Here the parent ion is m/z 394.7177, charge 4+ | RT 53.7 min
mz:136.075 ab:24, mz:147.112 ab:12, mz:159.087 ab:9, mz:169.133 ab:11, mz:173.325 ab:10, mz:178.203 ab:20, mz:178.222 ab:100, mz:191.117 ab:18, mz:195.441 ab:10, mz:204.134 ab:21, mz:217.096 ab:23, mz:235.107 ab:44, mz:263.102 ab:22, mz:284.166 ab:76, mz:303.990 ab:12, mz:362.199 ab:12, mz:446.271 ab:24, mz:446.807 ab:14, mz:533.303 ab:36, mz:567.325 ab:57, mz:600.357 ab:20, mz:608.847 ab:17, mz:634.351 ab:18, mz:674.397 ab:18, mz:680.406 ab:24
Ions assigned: 147.112 y1+ +K, 204.134 y2+ +G, 446.271 y3+ +K(gg), 533.303 y4+ +S, 634.351 y5+ +T, 608.847 y10++, 263.102 b2+ +FD, 235.107 a2+, 567.325 int(PVRVD), 680.406 int(PVRVDI)
Top candidate: FDPVRVDITSK(gg)GK
P(correct): 99%
Modified residues: a diglycine remnant of ubiquitin on K11
Calculated monoisotopic mass: 1574.8417 Da
Intensity explained: 42%
Cleavages seen: 7 of 12
Organism: Homo sapiens
Observed mass: 1574.842 Da

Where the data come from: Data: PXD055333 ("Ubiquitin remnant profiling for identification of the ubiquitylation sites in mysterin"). The biological material was derived from Homo sapiens. Experimental condition: strain: HEK293T; material: cells; extract: K-ε-GG ubiquitin remnant peptide enrichment. Proteins were digested with trypsin. Instrument used: Orbitrap Fusion Lumos. Fragmentation used: HCD.